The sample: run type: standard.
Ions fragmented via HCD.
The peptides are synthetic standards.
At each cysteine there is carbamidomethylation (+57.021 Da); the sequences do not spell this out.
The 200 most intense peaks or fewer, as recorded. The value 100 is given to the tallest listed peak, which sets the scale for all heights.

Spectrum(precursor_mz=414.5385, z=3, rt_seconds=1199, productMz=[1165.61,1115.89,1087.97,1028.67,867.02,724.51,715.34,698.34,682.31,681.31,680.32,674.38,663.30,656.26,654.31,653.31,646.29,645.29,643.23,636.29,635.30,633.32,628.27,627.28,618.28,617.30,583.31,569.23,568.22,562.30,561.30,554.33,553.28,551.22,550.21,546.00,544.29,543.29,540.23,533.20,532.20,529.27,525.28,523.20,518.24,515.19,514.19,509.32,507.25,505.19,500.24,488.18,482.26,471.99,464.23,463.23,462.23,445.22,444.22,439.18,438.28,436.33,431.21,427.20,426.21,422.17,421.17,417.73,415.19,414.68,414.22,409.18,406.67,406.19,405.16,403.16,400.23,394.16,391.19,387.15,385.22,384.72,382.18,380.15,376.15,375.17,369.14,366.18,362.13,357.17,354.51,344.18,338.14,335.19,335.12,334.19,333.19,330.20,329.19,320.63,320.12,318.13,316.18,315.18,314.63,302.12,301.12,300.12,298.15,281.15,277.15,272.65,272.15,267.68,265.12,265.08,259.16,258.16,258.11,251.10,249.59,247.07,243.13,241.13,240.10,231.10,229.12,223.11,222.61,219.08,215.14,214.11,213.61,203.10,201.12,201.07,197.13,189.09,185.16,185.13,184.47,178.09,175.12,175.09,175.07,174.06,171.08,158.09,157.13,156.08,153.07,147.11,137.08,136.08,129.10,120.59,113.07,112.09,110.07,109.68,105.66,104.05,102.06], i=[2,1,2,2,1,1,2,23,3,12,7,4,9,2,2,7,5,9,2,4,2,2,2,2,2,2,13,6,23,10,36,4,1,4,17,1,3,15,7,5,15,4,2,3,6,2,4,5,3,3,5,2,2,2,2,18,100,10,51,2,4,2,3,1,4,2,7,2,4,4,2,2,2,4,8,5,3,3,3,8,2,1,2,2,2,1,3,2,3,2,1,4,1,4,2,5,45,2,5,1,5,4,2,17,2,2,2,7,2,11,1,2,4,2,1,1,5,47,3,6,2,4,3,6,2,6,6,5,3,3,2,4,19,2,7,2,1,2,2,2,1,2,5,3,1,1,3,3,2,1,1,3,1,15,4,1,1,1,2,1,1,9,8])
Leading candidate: YSSTEIVEGTR
Probability: 99%
PTMs: none
Elemental formula: C52H84N14O21
Neutral mass: 1240.594 Da
Residues the ladder does not order: Y1-S2, S3-T4, G9-T10
Peak annotations: y1 at 175.12 | y3 at 333.19 | y4 at 462.23 | y5 at 561.30 | y5^2 at 281.15 | y6 at 674.38 | b2 at 251.10 | b4 at 439.18 | b5 at 568.22 | b6 at 681.31 | y1-NH3 at 158.09 | y2-H2O at 258.16 | y3-H2O at 315.18 | y4-H2O at 444.22 | y4-H2O^2 at 222.61 | y5-H2O at 543.29 | y5-H2O^2 at 272.15 | b3-H2O at 320.12 | b4-H2O at 421.17 | b5-H2O at 550.21 | b6-H2O at 663.30 | a2 at 223.11 | a5 at 540.23 | a6 at 653.31 | internal-ST-H2O at 171.08 | internal-SS at 175.07 | internal-ST at 189.09 | internal-VE-CO at 201.12 | internal-TE-CO at 203.10 | internal-EI-CO at 215.14 | internal-VE at 229.12 | internal-TE at 231.10 | internal-EI at 243.13 | internal-STE-H2O at 300.12 | internal-STE at 318.13 | internal-TEI at 344.18 | internal-SSTE at 405.16 | internal-STEI at 431.21 | E immonium at 102.06 | R-NH3 immonium at 112.09 | Y immonium at 136.08 | Y immonium M+1 at 137.08 | y2-H2O M+1 at 259.16 | y5-H2O^2 M+1 at 272.65 | internal-STE-H2O M+1 at 301.12 | y3-H2O M+1 at 316.18 | y3 M+1 at 334.19 | y4-H2O M+1 at 445.22 | y4 M+1 at 463.23 | y5-H2O M+1 at 544.29 | b5-H2O M+1 at 551.22 | y5 M+1 at 562.30 | b5 M+1 at 569.23 | a6 M+1 at 654.31 | b6 M+1 at 682.31